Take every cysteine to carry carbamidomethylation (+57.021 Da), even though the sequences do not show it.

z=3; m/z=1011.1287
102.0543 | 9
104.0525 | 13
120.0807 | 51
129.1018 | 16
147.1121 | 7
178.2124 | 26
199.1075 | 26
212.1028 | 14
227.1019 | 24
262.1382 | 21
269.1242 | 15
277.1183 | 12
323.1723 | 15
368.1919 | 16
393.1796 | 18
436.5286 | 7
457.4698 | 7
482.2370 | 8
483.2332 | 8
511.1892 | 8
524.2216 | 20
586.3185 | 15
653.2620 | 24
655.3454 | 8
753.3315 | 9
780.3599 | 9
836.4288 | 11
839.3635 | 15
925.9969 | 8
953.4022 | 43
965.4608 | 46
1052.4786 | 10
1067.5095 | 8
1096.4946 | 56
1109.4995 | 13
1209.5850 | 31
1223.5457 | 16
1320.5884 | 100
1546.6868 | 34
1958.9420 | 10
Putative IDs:
1) KTENISYEMLFEPEPNGVNSVEMMDK (confidence 0.99)
Formula: C130H203N31O46S3 | Monoisotopic mass: 3030.3661 Da | Mass error: -0.6 ppm | Matched intensity: 88% | Cleavages seen: 17 of 25 | Order not shown by the fragments: K1-I5, S6-Y7, F11-E12, P13-E14, S20-V21
Labelled peaks: {"y1+": 147.1121, "y2+": 262.1382, "y3+": 393.1796, "y4+": 524.2216, "y5+": 653.2620, "y7+": 839.3635, "y8+": 953.4022, "y9+": 1052.4786, "y10+": 1109.4995, "y11+": 1223.5457, "y12+": 1320.5884, "y14+": 1546.6868, "b5+": 586.3185, "b7+": 836.4288, "b8+": 965.4608, "b8++": 483.2332, "b9+": 1096.4946, "b10+": 1209.5850, "y1-H2O+": 129.1018, "b6-H2O+": 655.3454, "int(EP-CO)": 199.1075, "int(PN)": 212.1028, "int(EP)": 227.1019, "int(PNG)": 269.1242, "int(FE)": 277.1183, "int(PNGV)": 368.1919, "int(PNGVN)": 482.2370, "int(SYEM)": 511.1892, "imm(E)": 102.0543, "imm(M)": 104.0525, "imm(F)": 120.0807}

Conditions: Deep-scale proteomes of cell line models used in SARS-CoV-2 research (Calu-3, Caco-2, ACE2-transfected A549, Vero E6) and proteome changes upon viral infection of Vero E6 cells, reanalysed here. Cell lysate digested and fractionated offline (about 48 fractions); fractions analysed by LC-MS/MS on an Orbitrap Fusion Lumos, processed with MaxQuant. Digestion of the proteins employed trypsin. Acquired on Orbitrap Fusion Lumos.